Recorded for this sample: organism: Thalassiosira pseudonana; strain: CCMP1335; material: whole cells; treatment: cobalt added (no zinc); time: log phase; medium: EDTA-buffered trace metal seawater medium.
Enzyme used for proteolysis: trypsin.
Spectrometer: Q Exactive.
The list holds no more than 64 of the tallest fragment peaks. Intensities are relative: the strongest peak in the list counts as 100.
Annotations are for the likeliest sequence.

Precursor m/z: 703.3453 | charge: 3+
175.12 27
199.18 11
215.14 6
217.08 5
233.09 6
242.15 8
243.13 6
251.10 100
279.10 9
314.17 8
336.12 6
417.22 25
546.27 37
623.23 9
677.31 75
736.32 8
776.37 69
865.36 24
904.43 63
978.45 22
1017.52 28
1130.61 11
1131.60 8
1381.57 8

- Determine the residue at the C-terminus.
  Arginine, R.

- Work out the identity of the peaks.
  * 175.12 = y1+
* 217.08 = internal SE
* 242.15 = internal LQ
* 251.10 = a2+
* 279.10 = b2+
* 314.17 = internal EAI
* 336.12 = b3+
* 417.22 = y3+
* 546.27 = y4+
* 623.23 = b6+
* 677.31 = y5+
* 736.32 = b7+
* 776.37 = y6+
* 865.36 = b8+
* 904.43 = y7+
* 978.45 = b9+
* 1017.52 = y8+
* 1130.61 = y9+

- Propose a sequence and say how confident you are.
  DYGSEAIEILLQVMENQR
Match probability: 99%

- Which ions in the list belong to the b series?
  b2, b3, b6, b7, b8 and b9.

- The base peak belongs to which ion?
  The ion observed at m/z 251.10 is a2+. It represents the first 2 residues (DY), charge 1+, minus CO.